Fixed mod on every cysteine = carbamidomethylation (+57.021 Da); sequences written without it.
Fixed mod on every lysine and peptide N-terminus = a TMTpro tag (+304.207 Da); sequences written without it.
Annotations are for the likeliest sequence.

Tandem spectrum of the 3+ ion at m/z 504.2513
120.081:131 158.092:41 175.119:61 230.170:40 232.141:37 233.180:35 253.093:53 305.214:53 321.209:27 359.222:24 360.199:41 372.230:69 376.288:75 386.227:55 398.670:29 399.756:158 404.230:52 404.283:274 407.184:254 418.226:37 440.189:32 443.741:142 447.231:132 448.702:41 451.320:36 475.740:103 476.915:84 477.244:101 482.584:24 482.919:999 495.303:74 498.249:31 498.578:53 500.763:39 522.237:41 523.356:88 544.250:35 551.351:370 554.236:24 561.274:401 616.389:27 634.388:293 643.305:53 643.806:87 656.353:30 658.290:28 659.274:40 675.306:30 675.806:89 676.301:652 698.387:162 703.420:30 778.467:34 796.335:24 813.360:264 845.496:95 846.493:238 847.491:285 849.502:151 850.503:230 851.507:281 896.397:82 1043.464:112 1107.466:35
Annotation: [(120.08, "F immonium"), (158.09, "y1-NH3+"), (175.12, "y1+"), (232.14, "y2+"), (253.09, "int. HD"), (305.21, "tag ion"), (360.20, "y3+"), (376.29, "a1+"), (398.67, "y7-NH3++"), (404.28, "b1+"), (407.18, "y7++"), (418.23, "b4++"), (447.23, "y4+"), (475.74, "b5++"), (482.92, "prec-CH4SO+++"), (498.25, "prec-H2O+++"), (498.58, "prec-NH3+++"), (522.24, "y9-CH4SO++"), (523.36, "a2+"), (544.25, "y5-NH3+"), (551.35, "b2+"), (554.24, "y9++"), (561.27, "y5+"), (634.39, "b3-CH4SO+"), (658.29, "y6-H2O+"), (659.27, "y6-NH3+"), (676.30, "y6+"), (698.39, "b3+"), (796.34, "y7-NH3+"), (813.36, "y7+"), (896.40, "y8-CH4SO+"), (1043.46, "y9-CH4SO+"), (1107.47, "y9+")]
Peptide call: VFM[Oxidation]HDNSQGR
P(correct): 99%
Alternatives: none in contention
Modifications: oxidation on M3
Chemical formula: C57[13C]7H100N18[15N]2O20S
Monoisotopic mass: 1509.7319 Da
Error: +0.1 ppm
Share of listed intensity explained: 65%
Bond coverage: 9 of 9
Organism: Mus musculus
Observed mass: 1509.732 Da
Residues the ladder does not order: none

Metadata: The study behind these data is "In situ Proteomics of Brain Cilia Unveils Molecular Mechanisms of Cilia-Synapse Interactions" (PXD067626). The sample derives from Mus musculus. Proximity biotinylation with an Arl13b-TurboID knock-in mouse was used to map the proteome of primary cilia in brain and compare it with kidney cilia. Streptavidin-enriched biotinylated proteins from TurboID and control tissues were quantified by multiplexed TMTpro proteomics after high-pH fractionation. Recorded for this sample: extract: streptavidin-enriched biotinylated proteins; fraction: fraction 6. The protease used was trypsin. Which fragmentation method? HCD.